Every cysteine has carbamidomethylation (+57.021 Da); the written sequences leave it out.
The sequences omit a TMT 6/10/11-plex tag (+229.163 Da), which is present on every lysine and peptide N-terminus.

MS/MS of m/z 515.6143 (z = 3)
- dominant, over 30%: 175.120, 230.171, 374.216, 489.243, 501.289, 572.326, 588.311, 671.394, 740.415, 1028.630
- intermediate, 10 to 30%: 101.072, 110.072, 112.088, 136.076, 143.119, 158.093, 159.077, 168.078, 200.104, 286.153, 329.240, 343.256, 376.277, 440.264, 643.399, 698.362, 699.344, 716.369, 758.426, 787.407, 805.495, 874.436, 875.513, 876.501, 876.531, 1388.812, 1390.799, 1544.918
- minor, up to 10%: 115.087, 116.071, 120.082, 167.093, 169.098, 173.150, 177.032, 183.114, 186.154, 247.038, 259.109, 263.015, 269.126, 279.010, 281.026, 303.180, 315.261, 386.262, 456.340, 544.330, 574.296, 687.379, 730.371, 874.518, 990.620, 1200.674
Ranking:
#1 VGDAVSAQVDAQR 0.99
Molecular formula: C61[13C]4H110N19[15N]O23
Error: +3.5 ppm
Protein match: Alanine--tRNA ligase (alaS, Q0K823)
Observed mass: 1543.821 Da
Peak identities:
| m/z | ion |
|---|---|
| 101.072 | imm Q |
| 112.088 | imm R-NH3 |
| 158.093 | y1-NH3 |
| 159.077 | int SA |
| 175.120 | y1 |
| 200.104 | int AQ |
| 230.171 | cleaved tag |
| 286.153 | y2-NH3 |
| 303.180 | y2 |
| 329.240 | b1 |
| 374.216 | y3 |
| 386.262 | b2 |
| 489.243 | y4 |
| 501.289 | b3 |
| 544.330 | a4 |
| 572.326 | b4 |
| 588.311 | y5 |
| 643.399 | a5 |
| 671.394 | b5 |
| 698.362 | y6-H2O |
| 699.344 | y6-NH3 |
| 716.369 | y6 |
| 740.415 | b6-H2O |
| 758.426 | b6 |
| 787.407 | y7 |
| 874.436 | y8 |

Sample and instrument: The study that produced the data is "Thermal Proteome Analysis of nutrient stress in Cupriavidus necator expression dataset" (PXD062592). The analysed material came from Cupriavidus necator H16. Recorded for this sample: strain: H16; material: cells. The protease here was trypsin. Run on Q Exactive. The software merged each recognised isotope cluster into one peak at charge 1.